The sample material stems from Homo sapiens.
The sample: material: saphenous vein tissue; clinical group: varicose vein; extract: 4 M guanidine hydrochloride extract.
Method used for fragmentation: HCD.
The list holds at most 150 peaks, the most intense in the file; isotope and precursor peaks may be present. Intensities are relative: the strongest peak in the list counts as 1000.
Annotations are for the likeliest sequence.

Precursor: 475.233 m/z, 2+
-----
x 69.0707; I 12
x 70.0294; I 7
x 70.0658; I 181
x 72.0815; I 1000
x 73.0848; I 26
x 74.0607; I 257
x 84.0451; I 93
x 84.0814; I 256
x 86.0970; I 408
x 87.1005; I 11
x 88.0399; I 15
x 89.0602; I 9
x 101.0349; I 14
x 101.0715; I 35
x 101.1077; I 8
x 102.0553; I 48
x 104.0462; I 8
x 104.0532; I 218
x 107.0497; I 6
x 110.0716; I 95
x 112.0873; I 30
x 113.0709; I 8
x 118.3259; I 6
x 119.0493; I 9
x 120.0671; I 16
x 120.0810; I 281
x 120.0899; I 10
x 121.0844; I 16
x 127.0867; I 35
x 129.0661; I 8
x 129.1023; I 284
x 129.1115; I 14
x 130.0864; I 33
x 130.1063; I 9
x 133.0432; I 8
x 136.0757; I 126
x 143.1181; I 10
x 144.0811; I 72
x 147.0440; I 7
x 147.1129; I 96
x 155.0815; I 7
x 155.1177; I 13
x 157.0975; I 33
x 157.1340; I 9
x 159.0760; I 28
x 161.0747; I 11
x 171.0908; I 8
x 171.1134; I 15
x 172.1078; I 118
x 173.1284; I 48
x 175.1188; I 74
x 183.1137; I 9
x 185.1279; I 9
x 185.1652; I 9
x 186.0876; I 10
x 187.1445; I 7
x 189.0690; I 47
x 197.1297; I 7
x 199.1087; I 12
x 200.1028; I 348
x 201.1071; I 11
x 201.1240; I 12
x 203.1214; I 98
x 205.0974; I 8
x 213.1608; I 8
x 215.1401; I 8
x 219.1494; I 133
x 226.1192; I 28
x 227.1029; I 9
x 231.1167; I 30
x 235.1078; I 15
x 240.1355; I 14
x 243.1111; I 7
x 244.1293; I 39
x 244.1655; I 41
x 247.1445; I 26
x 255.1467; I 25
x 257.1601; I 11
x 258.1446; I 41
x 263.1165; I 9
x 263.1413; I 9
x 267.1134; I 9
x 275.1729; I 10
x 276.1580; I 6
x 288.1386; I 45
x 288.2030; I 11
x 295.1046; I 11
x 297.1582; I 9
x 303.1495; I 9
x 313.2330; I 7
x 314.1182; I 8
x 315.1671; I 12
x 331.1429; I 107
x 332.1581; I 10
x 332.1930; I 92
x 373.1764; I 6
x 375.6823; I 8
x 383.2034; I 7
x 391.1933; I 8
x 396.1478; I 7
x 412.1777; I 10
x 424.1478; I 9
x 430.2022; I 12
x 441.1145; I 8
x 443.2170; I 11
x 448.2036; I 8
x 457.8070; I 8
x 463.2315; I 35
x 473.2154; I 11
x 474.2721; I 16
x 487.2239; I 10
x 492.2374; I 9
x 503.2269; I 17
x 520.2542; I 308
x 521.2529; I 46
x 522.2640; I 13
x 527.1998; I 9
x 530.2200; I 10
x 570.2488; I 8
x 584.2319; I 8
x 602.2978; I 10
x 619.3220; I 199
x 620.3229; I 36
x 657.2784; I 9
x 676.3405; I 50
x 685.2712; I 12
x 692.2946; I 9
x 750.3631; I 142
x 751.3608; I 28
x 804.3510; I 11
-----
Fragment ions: {"72.0815": "imm V", "73.0848": "imm V 13C", "84.0451": "imm Q-NH3", "84.0814": "imm K-NH3", "101.0349": "b1", "101.0715": "imm Q", "101.1077": "imm K", "104.0532": "imm M", "129.1023": "y1-H2O", "130.0864": "y1-NH3", "130.1063": "y1-H2O 13C", "147.1129": "y1", "157.0975": "internal VG", "161.0747": "internal GM-CO", "172.1078": "a2", "186.0876": "internal GQ", "189.0690": "internal GM", "200.1028": "b2", "201.1071": "b2 13C", "203.1214": "internal VM-CO", "231.1167": "internal VM", "257.1601": "y2-H2O", "258.1446": "y2-NH3", "275.1729": "y2", "288.1386": "internal MVG", "303.1495": "a3", "315.1671": "y3-NH3", "331.1429": "b3", "332.1930": "y3", "375.6823": "y7++", "463.2315": "y4", "503.2269": "y5-NH3", "520.2542": "y5", "521.2529": "y5 13C", "602.2978": "y6-NH3", "619.3220": "y6", "620.3229": "y6 13C", "657.2784": "b7-H2O", "750.3631": "y7", "751.3608": "y7 13C"}
Best match: [Carbamyl]-GVMVGMGQK - firm
Modified residues: carbamylation on the N-terminus
Molecular formula: C38H68N12O12S2
Share of listed intensity explained: 59%
Bonds covered: 8 of 8